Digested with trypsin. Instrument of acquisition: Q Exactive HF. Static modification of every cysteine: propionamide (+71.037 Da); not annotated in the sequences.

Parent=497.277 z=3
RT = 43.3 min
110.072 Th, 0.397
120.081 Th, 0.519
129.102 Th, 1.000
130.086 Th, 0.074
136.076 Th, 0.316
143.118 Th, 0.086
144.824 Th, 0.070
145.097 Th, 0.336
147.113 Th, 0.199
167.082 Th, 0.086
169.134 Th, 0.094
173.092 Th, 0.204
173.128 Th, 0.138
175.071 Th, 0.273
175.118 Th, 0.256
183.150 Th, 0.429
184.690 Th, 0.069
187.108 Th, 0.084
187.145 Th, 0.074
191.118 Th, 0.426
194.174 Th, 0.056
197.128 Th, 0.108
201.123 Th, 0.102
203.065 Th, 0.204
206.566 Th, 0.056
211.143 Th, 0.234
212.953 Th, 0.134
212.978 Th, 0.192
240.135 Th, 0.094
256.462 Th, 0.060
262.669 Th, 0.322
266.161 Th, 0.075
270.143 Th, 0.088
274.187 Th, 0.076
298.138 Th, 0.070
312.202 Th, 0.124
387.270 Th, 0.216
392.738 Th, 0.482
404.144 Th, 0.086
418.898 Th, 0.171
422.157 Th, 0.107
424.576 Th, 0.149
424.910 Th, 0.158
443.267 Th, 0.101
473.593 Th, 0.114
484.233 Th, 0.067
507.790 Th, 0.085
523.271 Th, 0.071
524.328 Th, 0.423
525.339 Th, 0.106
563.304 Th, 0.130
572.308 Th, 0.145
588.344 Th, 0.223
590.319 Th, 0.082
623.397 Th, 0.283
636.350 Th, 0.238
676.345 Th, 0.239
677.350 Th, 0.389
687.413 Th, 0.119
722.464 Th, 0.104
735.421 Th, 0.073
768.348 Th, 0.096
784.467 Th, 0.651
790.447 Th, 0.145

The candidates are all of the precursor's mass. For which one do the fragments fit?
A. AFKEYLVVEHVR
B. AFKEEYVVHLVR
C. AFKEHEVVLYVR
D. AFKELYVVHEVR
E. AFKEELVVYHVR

B = AFKEEYVVHLVR.

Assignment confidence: almost certain, 99%
Fragment assignments: y1 175.12 | y2 274.19 | y3 387.27 | y4 524.33 | y4++ 262.67 | y5 623.40 | y5++ 312.20 | y6 722.46 | y7++ 443.27 | y8++ 507.79 | y9++ 572.31 | y10++ 636.35 | y10+++ 424.58 | y11+++ 473.59 | b6 768.35 | y9-H2O++ 563.30 | a2 191.12 | internal EEY-H2O 404.14 | internal EEY 422.16 | immonium H 110.07 | immonium F 120.08 | immonium Y 136.08 | y10+++ iso1 424.91